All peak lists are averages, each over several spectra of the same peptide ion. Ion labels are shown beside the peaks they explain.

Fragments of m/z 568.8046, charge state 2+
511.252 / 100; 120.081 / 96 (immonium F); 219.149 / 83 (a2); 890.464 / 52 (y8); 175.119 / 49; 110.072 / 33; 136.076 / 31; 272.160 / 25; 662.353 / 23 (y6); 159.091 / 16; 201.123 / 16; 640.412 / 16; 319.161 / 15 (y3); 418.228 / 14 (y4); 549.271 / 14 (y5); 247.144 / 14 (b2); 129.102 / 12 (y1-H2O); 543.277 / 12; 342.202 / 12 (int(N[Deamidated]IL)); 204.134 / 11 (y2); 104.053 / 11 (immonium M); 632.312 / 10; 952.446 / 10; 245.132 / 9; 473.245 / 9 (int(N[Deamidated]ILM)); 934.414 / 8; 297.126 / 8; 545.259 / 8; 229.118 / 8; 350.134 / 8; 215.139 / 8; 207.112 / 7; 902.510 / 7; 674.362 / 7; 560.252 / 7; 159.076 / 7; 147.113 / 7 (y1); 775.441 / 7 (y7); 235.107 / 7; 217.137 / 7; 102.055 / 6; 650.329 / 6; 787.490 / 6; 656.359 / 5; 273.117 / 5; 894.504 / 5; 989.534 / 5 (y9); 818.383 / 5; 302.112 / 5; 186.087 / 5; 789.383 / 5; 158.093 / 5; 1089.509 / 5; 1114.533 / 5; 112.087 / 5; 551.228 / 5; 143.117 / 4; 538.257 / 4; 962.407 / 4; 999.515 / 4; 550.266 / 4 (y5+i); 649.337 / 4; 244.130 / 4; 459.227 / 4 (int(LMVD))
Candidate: FVN[Deamidated]ILMVDGK [confident]
Chemical formula: C52H85N11O15S | Monoisotopic mass: 1135.5947 Da | Explained intensity: 43% | Source protein: Small ribosomal subunit protein uS7 (rpsG, P02359) | Protein positions: 26-35 | Taxon: Escherichia coli | Residues whose order the peaks leave open: none

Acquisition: The material is from Escherichia coli. Fragmented using HCD.